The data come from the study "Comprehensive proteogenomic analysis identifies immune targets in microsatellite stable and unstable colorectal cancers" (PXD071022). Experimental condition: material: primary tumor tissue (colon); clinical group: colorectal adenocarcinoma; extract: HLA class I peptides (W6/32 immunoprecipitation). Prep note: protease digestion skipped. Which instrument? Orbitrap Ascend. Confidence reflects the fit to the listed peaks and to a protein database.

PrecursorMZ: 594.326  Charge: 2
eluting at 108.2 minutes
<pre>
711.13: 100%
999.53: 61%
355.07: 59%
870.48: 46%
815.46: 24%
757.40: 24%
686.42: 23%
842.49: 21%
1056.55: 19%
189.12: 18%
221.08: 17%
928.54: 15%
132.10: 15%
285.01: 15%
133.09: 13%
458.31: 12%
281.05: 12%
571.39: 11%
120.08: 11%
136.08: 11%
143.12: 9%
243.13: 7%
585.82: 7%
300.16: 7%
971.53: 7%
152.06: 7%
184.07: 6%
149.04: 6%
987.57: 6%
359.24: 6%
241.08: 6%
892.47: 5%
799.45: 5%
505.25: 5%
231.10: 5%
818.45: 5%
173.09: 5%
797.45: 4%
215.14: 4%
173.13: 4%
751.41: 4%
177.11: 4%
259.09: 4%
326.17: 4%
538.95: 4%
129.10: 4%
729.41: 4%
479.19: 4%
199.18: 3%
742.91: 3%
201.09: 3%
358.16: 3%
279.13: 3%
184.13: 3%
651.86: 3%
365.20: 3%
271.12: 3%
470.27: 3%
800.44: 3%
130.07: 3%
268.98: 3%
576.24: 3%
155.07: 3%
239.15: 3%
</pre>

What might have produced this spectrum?
AELRTWIEGL
Reliability: 99%
Alternatives: none in contention

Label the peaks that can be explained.
132.10,y1
173.09,a2
189.12,y2
201.09,b2
300.16,y3-18
470.27,b4
585.82,precursor-17^2+
729.41,a6
757.40,b6
842.49,a7
870.48,b7
987.57,y8
999.53,b8
1056.55,b9
Probably mixed in: EEIEDLVARL, charge 2, m/z 593.82; its peaks: b2 259.09, y3 359.24, y4 458.31, y5 571.39, y6 686.42, y7 815.46, y8 928.54